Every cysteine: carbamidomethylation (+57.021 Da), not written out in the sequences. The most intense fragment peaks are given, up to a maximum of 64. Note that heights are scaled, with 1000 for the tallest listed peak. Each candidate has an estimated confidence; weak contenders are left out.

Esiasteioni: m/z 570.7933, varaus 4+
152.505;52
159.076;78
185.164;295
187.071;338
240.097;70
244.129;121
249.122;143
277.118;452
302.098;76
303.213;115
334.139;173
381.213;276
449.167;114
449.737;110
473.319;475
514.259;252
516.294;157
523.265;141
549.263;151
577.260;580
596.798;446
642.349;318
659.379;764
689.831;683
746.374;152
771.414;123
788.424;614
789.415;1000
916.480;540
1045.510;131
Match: not identified

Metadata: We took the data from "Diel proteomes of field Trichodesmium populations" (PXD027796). Field populations of the nitrogen-fixing cyanobacterium Trichodesmium were sampled over a diel cycle in the subtropical Atlantic to follow day-night oscillations of the proteome. Colonies were collected in biological triplicate at several time points, and the study asks how photosynthesis and nitrogen fixation can occur together during the day. Conditions of this sample: organism: Trichodesmium; material: colonies of mixed morphology; setting: open ocean surface, subtropical Atlantic; extract: SDS protein extract, tryptic digest. The proteins were cleaved with trypsin. Spectra from Q Exactive HF.